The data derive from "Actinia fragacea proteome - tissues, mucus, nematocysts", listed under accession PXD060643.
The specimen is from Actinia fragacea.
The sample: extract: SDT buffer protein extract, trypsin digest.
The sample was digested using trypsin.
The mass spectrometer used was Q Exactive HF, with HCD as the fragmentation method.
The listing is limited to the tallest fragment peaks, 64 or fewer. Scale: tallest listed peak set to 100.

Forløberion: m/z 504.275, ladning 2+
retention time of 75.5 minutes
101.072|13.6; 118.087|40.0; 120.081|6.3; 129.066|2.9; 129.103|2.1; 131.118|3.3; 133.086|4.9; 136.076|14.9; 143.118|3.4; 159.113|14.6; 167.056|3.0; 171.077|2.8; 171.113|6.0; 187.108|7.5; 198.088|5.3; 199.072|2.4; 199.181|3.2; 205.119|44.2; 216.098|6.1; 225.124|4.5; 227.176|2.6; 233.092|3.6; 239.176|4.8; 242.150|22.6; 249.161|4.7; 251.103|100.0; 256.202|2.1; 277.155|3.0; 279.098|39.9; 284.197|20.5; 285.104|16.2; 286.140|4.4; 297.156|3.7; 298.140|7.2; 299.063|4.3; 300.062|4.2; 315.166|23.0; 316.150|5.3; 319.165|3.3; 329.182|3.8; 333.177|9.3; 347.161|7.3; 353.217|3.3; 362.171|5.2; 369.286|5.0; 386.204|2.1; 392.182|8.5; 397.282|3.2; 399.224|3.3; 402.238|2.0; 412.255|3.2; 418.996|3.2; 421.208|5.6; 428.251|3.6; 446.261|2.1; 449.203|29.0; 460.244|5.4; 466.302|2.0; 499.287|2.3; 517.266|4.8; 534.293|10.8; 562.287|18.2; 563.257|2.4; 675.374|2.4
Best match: DYIGLIQSV (prob. 0.99)
Mods: none | Chemical formula: C46H74N10O15 | Theoretical neutral mass: 1006.5335 Da | Backbone bonds with an ion: 7 of 8 | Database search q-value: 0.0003 | Protein match: Sorting nexin-2 (LOC116297462, A0A6P8IA27) | Location: 369-377 | Specificity: one end was not made by the enzyme
Assigned peaks: imm(Q) 101.07 | y1 118.09 | imm(Y) 136.08 | int IG-CO 143.12 | int IG 171.11 | y2-H2O 187.11 | int QS-H2O 198.09 | int LI-CO 199.18 | y2 205.12 | int QS 216.10 | int LI 227.18 | int IQ 242.15 | int YI-CO 249.16 | a2 251.10 | int YI 277.16 | b2 279.10 | int IGL 284.20 | y3-H2O 315.17 | y3-NH3 316.15 | int IQS 329.18 | y3 333.18 | b3 392.18 | int IGLI 397.28 | int GLIQ 412.26 | a4 421.21 | y4-H2O 428.25 | y4 446.26 | b4 449.20 | a5 534.29 | b5 562.29 | b6 675.37